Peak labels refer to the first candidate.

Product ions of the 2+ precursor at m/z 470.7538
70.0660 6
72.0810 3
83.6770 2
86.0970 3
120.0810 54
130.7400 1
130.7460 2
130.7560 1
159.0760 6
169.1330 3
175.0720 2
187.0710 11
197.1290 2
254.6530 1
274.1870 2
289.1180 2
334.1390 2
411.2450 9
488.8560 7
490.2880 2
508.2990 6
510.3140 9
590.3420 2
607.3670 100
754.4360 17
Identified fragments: 274.1870 is y2, 411.2450 is y3, 510.3140 is y4, 607.3670 is y5, 754.4360 is y6, 187.0710 is b2, 334.1390 is b3, 590.3420 is y5-NH3, 159.0760 is a2, 169.1330 is int. PV-CO, 197.1290 is int. PV, 490.2880 is int. PVHR, 70.0660 is imm(P), 72.0810 is imm(V), 120.0810 is imm(F)
Peptide: DAFPVHRV [confident, 99%]
Molecular formula: C43H65N13O11
Calculated mass: 939.4926 Da
Error: +0.4 ppm
From protein: Kelch-like protein 13 (KLHL13, Q9P2N7)
Location: 103-110
Organism: Homo sapiens
Observed mass: 939.493 Da

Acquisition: The sample comes from Homo sapiens. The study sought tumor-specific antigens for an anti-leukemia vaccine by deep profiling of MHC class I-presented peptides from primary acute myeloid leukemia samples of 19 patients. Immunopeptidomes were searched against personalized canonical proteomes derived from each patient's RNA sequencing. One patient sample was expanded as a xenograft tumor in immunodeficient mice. Experimental condition: material: leukemic blasts; clinical group: acute myeloid leukemia; extract: MHC class I peptides. The workflow contained no protease digestion step. The experiment used Q Exactive HF as its mass spectrometer.